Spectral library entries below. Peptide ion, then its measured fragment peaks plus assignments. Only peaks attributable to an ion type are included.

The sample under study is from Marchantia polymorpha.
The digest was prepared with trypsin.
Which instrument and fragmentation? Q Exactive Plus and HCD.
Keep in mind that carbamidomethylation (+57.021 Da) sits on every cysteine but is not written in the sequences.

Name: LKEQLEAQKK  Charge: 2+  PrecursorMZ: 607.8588
101.070(4) = imm(Q); 129.102(100) = y(1)-H2O; 130.086(10) = y(1)-NH3;
147.113(10) = y(1); 242.186(12) = b(2); 275.206(6) = y(2);
371.229(10) = b(3); 474.303(12) = y(4); 478.262(6) = y(8)-H2O++;
487.267(7) = y(8)++; 551.315(39) = y(9)++; 603.343(7) = y(5);
716.428(9) = y(6); 940.506(6) = b(8); 973.526(39) = y(8)
Posterior probability: 99%

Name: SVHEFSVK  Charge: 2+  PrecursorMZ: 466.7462
102.055(8) = imm(E); 110.072(49) = imm(H); 120.081(18) = imm(F);
129.102(58) = y(1)-H2O; 130.086(30) = y(1)-NH3; 147.113(36) = y(1);
159.113(66) = a(2); 187.108(16) = b(2); 246.181(8) = y(2);
267.109(16) = HE internal; 306.155(9) = b(3)-H2O; 324.166(12) = b(3);
333.214(4) = y(3); 373.695(100) = y(6)++; 414.177(8) = HEF internal;
423.228(6) = y(7)++; 453.208(9) = b(4); 457.740(5) = precursor-H2O++;
480.286(15) = y(4); 501.210(6) = HEFS internal; 582.265(13) = b(5)-H2O;
600.275(8) = b(5); 609.326(21) = y(5); 669.292(8) = b(6)-H2O;
687.304(5) = b(6); 746.380(35) = y(6); 768.368(4) = b(7)-H2O
Posterior probability: 99%